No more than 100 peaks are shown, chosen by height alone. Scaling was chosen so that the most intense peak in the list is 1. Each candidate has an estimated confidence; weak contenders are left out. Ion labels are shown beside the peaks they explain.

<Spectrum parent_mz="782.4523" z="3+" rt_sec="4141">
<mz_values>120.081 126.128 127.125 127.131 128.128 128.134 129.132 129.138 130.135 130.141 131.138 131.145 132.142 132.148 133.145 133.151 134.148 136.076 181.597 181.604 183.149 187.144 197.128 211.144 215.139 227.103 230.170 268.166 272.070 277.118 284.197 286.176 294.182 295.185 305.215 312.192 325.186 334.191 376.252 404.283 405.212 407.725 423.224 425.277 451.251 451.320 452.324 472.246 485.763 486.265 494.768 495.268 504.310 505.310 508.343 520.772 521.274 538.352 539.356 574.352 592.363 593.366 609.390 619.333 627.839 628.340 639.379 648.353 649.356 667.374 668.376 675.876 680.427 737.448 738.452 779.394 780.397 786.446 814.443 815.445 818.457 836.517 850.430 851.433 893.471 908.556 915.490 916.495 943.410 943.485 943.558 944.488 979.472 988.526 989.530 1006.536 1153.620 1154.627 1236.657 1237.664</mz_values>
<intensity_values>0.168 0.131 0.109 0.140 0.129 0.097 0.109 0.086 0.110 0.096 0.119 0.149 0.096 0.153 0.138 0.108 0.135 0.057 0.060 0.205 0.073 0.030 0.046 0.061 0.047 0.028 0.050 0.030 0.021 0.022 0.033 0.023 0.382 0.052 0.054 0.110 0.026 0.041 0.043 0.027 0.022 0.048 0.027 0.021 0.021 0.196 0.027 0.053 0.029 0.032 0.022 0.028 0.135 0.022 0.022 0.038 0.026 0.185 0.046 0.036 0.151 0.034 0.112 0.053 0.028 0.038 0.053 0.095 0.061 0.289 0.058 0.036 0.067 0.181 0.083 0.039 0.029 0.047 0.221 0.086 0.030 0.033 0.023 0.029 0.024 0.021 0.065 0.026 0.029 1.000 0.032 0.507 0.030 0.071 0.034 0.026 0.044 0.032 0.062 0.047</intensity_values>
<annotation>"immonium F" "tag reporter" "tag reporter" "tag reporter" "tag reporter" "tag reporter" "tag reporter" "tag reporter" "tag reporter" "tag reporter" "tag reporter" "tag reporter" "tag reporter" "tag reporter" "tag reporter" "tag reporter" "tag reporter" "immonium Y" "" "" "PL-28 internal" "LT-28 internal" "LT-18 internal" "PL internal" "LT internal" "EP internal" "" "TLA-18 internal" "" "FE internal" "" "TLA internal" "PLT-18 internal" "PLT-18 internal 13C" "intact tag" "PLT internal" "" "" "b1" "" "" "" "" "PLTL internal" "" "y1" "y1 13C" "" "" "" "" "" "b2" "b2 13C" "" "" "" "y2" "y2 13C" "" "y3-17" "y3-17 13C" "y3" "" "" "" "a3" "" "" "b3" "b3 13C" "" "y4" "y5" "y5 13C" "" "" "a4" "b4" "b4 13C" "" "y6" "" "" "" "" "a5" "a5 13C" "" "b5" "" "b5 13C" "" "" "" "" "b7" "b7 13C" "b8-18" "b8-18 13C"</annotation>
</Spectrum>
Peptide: (tmtpro)-AQYFEPLTLAAVGAASK(tmtpro)
Match confidence: 99%
Calculated monoisotopic mass: 2344.3288 Da; Mass error: +2.7 ppm; Bond coverage: 12 of 16; From protein: Talin-1 (Tln1, P26039); Protein's organism: Mus musculus; Residues the ladder does not order: P6-L7, T8-A11

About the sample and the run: Organism: Mus musculus. Sample details: multiplex: pooled TMTpro-16plex channels of mixed experimental conditions. The proteins had been digested by trypsin. Precursors were fragmented using HCD; instrument: Orbitrap Eclipse.